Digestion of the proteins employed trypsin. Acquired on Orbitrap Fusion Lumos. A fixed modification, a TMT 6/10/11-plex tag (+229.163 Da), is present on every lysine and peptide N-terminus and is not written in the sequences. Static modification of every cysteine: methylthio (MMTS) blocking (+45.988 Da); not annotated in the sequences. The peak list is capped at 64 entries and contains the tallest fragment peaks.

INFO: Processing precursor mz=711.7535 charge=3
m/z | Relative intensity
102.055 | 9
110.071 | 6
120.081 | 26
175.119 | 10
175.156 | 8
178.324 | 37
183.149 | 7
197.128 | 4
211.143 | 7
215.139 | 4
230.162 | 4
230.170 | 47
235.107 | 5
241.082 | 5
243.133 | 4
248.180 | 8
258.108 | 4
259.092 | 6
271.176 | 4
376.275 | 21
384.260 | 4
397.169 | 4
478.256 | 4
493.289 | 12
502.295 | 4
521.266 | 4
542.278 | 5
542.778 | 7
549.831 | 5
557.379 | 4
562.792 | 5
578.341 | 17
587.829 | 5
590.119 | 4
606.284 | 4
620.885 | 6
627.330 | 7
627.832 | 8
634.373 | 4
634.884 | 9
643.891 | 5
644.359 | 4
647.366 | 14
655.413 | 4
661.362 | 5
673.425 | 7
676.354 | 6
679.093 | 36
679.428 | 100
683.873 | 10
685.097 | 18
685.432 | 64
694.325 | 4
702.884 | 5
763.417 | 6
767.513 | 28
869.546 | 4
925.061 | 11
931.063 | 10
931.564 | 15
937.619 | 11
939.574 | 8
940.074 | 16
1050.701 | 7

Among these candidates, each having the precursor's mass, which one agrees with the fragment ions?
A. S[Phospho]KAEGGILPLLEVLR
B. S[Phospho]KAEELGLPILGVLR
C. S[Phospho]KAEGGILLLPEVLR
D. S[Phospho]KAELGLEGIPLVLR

B
Counting the matched b and y ions gives 2 for A, 10 for B, 2 for C and 5 for D.

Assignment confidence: 0.99
Assigned peaks: {"102.055": "imm E", "175.119": "y1", "230.170": "intact tag", "271.176": "y2-17", "384.260": "y7^2", "397.169": "b1", "493.289": "b5-98^2", "542.278": "b5^2", "549.831": "b6-98^2", "557.379": "y5", "578.341": "b7-98^2", "627.330": "b7^2", "627.832": "b7^2 iso1", "634.884": "b8-98^2", "679.093": "p-98^3", "683.873": "b8^2", "767.513": "y7", "937.619": "y9", "1050.701": "y10"}